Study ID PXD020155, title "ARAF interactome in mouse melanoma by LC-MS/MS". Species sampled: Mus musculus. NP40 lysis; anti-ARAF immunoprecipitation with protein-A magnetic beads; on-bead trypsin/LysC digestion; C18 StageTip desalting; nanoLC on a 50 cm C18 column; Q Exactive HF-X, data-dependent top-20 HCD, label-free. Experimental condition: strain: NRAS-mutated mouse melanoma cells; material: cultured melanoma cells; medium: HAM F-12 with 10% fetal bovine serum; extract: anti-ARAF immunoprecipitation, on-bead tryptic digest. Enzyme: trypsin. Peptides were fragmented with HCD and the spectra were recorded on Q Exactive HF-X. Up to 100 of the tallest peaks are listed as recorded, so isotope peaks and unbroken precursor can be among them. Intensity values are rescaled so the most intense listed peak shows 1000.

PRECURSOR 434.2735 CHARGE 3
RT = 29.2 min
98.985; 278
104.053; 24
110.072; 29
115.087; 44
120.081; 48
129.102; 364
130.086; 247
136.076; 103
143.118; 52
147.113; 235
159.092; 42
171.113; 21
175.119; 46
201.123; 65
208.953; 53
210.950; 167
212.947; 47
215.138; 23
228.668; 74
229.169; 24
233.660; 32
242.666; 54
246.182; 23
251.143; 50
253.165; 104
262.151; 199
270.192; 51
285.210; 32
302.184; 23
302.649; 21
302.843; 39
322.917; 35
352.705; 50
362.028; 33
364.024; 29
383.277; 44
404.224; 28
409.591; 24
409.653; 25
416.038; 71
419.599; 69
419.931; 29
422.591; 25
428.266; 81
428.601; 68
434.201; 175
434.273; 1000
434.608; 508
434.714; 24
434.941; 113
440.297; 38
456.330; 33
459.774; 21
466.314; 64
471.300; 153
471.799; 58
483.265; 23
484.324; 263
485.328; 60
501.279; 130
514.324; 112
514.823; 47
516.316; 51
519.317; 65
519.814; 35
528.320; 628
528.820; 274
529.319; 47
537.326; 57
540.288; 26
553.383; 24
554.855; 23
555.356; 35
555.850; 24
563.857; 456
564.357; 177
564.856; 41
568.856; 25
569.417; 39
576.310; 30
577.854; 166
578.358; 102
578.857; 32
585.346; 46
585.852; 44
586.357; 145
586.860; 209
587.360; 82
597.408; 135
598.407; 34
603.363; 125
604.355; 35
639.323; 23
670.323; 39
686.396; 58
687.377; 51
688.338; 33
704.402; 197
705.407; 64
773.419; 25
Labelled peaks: 147.113 y(1) +K, 246.182 y(2) +V, 603.363 y(5) +SRN, 302.184 y(5)++, 704.402 y(6) +T, 352.705 y(6)++, 459.774 y(8)++ +TL, 270.192 b(2) +IR, 383.277 b(3) +I, 484.324 b(4) +T, 242.666 b(4)++, 597.408 b(5) +L, 471.300 b(8)++ +TSR, 528.320 b(9)++ +N, 577.854 b(10)++ +V, 129.102 y(1)-H2O, 130.086 y(1)-NH3, 585.346 y(5)-H2O, 686.396 y(6)-H2O, 687.377 y(6)-NH3, 253.165 b(2)-NH3, 466.314 b(4)-H2O, 233.660 b(4)-H2O++, 519.317 b(9)-H2O++, 456.330 a(4), 569.417 a(5), 428.266 p-H2O+++, 434.273 p+++, 215.138 int IT, 428.601 p-H2O+++ M+1, 434.608 p+++ M+1, 434.941 p+++ M+2, 471.799 b(8)++ M+1, 485.328 b(4) M+1, 519.814 b(9)-H2O++ M+1, 528.820 b(9)++ M+1, 529.319 b(9)++ M+2, 578.358 b(10)++ M+1, 578.857 b(10)++ M+2, 598.407 b(5) M+1, 705.407 y(6) M+1
Candidates, best first:
- IRITLTSRNVK	0.99
Modified residues: none
Molecular formula: C56H105N19O16
Matched intensity: 59%
Bond coverage: 8 of 10
Species: Mus musculus
Neutral mass: 1299.799 Da